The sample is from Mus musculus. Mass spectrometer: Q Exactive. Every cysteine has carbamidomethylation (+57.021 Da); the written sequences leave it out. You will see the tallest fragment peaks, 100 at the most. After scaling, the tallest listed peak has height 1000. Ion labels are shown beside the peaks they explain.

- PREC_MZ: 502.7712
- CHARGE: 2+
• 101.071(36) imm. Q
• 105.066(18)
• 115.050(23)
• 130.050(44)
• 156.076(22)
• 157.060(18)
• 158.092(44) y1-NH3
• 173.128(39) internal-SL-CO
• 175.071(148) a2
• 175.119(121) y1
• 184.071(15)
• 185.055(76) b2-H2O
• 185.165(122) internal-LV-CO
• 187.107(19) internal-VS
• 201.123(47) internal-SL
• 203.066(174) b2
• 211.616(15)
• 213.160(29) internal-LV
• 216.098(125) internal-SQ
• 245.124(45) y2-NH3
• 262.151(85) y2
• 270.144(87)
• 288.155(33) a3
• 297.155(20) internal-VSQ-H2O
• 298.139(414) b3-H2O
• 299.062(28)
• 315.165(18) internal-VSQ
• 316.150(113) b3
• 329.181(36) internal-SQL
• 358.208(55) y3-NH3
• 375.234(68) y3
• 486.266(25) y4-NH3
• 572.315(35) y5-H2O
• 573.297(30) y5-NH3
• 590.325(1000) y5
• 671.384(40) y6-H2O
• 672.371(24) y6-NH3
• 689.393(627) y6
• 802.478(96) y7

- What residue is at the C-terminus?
  Arginine, symbol R.

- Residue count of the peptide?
  Residue count: 9.

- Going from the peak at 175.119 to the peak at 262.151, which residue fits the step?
  Taking the difference yields 87.032, in agreement with serine (S), residue mass 87.032.

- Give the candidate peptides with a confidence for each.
  DSLVSQLSR (0.90)

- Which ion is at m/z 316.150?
  m/z 316.150, ion b3, the first 3 residues (DSL), charge 1+.